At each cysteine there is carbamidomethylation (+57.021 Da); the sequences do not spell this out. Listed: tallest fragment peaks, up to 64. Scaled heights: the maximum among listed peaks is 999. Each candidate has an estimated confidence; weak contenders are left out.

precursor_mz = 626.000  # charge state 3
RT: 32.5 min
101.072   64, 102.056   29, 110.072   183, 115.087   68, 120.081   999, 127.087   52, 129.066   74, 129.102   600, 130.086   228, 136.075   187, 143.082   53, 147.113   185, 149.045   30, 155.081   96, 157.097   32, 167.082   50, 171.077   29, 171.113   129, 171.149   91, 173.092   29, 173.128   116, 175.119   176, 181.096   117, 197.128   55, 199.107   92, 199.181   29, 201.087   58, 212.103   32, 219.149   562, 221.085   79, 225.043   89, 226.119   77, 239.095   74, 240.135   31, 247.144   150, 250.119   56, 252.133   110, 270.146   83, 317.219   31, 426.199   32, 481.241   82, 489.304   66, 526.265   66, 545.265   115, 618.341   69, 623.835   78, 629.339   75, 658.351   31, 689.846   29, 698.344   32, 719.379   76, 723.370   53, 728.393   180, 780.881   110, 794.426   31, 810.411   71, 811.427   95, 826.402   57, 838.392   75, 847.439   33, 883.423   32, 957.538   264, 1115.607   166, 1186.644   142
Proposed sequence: VFSSPTAAGTPNKETAGLK
Confidence: 0.99
Other contenders: none found
PTMs: none
Elemental formula: C82H134N22O28
Calculated monoisotopic mass: 1874.9738 Da
Cleavages seen: 10 of 18
From protein: Caldesmon (CALD1, Q05682)
Organism: Homo sapiens
Measured neutral mass: 1874.978 Da
Ions assigned: 120.081 = Imm-F; 129.102 = y1-H2O; 219.149 = a2; 957.538 = y9; 130.086 = y1-NH3; 147.113 = y1; 728.393 = y15++; 1115.607 = y11; 247.144 = b2; 1186.644 = y12; 171.113 = int(GL); 181.096 = int(PT-H2O); 252.133 = int(PTA-H2O); 155.081 = int(TA-H2O); 199.107 = int(PT); 270.146 = int(PTA); 719.379 = y15-H2O++; 629.339 = y13++; 129.066 = int(AG); 618.341 = y6; 115.087 = int(AA-CO); 489.304 = y5; 101.072 = int(AG-CO); 143.082 = int(AA); 212.103 = int(PN); 317.219 = y3; 102.056 = Imm-E; 173.092 = int(TA)

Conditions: The sample under study is from Homo sapiens. Sample details: material: primary fibroblasts; treatment: untreated control; extract: nuclear protein fraction; method: LC-MS/MS Q Exactive, data-dependent, label-free. Fragmentation type: HCD.